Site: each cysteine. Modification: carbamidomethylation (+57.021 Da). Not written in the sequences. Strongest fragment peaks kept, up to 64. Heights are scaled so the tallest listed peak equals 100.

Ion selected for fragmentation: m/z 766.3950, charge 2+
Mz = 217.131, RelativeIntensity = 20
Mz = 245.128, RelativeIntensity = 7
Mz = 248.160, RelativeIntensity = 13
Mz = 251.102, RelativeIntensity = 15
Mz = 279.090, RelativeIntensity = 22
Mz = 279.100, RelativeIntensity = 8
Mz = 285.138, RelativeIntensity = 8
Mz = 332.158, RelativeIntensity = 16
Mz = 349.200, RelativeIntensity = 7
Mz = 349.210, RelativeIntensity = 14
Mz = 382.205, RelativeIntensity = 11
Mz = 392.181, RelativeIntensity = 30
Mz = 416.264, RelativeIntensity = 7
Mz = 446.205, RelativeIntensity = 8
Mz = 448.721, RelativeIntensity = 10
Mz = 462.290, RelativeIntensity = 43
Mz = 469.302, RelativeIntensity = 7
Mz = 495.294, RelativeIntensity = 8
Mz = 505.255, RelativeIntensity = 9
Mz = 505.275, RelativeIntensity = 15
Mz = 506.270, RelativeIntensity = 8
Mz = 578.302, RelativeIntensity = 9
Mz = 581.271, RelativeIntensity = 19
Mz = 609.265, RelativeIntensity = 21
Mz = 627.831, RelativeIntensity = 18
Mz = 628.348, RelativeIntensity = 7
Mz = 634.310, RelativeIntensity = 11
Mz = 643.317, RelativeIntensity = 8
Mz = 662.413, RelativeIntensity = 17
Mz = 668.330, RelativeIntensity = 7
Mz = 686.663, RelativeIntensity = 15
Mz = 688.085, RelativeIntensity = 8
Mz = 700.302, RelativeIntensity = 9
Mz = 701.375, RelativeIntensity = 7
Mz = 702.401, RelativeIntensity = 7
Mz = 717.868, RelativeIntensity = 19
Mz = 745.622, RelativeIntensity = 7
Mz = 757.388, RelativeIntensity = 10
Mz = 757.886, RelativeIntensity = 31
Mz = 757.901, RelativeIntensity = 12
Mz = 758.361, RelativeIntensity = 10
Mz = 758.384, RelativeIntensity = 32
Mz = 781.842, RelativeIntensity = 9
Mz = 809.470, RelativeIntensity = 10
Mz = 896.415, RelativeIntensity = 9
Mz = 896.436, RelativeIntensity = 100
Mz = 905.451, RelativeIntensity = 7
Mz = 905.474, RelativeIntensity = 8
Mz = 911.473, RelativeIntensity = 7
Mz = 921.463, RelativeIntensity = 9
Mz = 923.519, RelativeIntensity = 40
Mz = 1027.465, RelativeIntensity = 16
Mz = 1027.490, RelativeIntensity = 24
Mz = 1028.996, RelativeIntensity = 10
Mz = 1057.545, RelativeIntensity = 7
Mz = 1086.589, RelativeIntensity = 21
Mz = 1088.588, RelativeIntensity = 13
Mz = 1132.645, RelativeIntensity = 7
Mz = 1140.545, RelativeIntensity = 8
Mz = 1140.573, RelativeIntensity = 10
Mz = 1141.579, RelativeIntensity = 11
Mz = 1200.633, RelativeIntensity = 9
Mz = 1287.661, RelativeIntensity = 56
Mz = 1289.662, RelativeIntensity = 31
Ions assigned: 248.160 = y2 +TK, 349.210 = y3 +T, 462.290 = y4 +I, 662.413 = y6 +SI, 809.470 = y7 +F, 923.519 = y8 +N, 1086.589 = y9 +Y, 1200.633 = y10 +N, 1287.661 = y11 +S, 717.868 = y12^2 +F, 245.128 = b2 +PF, 332.158 = b3 +S, 446.205 = b4 +N, 609.265 = b5 +Y, 217.131 = a2, 581.271 = a5, 757.388 = p-H2O^2, 757.886 = p-NH3^2, 758.384 = p-NH3^2 13C
Sequences that fit:
1. PFSNYNFSIITTK (confidence 99%)
Modifications: none
Formula: C72H106N16O21
Theoretical neutral mass: 1530.7718 Da
Error: +2.4 ppm
Species: Candidatus Lokiarchaeum
Measured neutral mass: 1530.775 Da
Residues the ladder does not order: S8-I9, T12-K13

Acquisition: The sample analysed here came from Candidatus Lokiarchaeum ossiferum. Experimental condition: material: formaldehyde-crosslinked cell lysate; treatment: IgG beads (control); extract: immunoprecipitation, on-bead digest. The proteins were cleaved with trypsin. Recorded on timsTOF HT.